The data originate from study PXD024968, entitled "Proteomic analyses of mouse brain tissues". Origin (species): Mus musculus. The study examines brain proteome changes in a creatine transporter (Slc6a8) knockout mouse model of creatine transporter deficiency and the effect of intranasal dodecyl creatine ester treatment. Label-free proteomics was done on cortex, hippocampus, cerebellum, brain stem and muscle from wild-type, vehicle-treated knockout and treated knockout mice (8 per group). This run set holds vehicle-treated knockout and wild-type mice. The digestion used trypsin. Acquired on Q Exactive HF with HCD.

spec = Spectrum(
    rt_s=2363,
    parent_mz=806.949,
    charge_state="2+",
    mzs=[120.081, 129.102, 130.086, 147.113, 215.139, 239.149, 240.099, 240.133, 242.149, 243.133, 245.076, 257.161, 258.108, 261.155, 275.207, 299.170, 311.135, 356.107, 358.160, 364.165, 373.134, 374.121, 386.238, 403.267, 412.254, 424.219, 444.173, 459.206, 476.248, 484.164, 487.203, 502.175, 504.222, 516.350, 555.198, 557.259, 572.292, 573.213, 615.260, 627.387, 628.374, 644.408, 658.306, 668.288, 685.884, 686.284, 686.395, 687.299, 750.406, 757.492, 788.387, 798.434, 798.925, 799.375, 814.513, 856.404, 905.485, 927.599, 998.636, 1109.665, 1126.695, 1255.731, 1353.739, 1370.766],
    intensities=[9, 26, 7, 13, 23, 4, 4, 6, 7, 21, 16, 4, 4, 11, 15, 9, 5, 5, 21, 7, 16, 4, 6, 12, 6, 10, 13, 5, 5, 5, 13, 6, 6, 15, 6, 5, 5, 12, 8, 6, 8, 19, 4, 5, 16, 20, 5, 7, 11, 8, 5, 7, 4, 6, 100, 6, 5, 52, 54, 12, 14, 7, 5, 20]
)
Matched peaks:
- y1-18, 129.10
- y1-17, 130.09
- y1, 147.11
- a2, 215.14
- internal EQ-18, 240.10
- internal IQ, 242.15
- b2, 243.13
- internal ED, 245.08
- internal QK, 257.16
- internal EQ, 258.11
- y2, 275.21
- internal GIQ, 299.17
- internal EDE-18, 356.11
- b3, 358.16
- internal DEQ, 373.13
- internal EDE, 374.12
- y3-17, 386.24
- y3, 403.27
- internal IGIQ, 412.25
- internal DEQA, 444.17
- a4, 459.21
- b4, 487.20
- internal EDEQ, 502.18
- y4, 516.35
- b5, 615.26
- y5-17, 627.39
- y11^2, 628.37
- y5, 644.41
- b6-18, 668.29
- y12^2, 685.88
- y13^2, 750.41
- y6, 757.49
- parent-17^2, 798.43
- b7, 799.38
- y7, 814.51
- b8, 856.40
- y8, 927.60
- y9, 998.64
- y10-17, 1109.67
- y10, 1126.70
- y11, 1255.73
- y12-17, 1353.74
- y12, 1370.77
ID: IEDEQAIGIQLQKK (secure)
Modifications: none
Monoisotopic mass: 1611.8832 Da
Protein match: Myosin-2 (Myh2, G3UW82)
Position in protein: 1101-1114
Taxon: Mus musculus
Precursor neutral mass: 1611.883 Da